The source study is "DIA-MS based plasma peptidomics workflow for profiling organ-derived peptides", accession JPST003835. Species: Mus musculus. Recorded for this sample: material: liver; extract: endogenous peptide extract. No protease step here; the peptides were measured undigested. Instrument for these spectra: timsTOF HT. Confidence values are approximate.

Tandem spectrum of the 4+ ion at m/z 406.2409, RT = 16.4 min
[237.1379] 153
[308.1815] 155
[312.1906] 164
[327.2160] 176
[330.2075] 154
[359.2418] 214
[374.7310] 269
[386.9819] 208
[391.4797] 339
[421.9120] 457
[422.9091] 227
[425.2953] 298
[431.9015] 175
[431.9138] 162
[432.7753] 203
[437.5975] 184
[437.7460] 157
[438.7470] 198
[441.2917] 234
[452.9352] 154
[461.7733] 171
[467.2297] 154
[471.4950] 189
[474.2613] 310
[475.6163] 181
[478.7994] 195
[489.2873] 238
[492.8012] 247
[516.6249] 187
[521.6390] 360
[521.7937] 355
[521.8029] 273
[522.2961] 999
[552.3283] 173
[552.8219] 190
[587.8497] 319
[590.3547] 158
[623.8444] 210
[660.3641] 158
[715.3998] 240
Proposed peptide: RLGPRPAPRFDALR
Posterior probability: 0.90
Also possible: none close
Modifications: none | Chemical formula: C72H120N26O17 | Theoretical neutral mass: 1620.9325 Da | Share of listed intensity explained: 32%
Assigned peaks:
327.2160: b3
330.2075: b6-H2O²⁺
359.2418: y3
374.7310: b7²⁺
421.9120: b11³⁺
437.7460: y7²⁺
474.2613: y4
489.2873: y13³⁺
492.8012: b9-NH3²⁺
521.7937: y9²⁺
623.8444: b11-NH3²⁺
715.3998: b13-H2O²⁺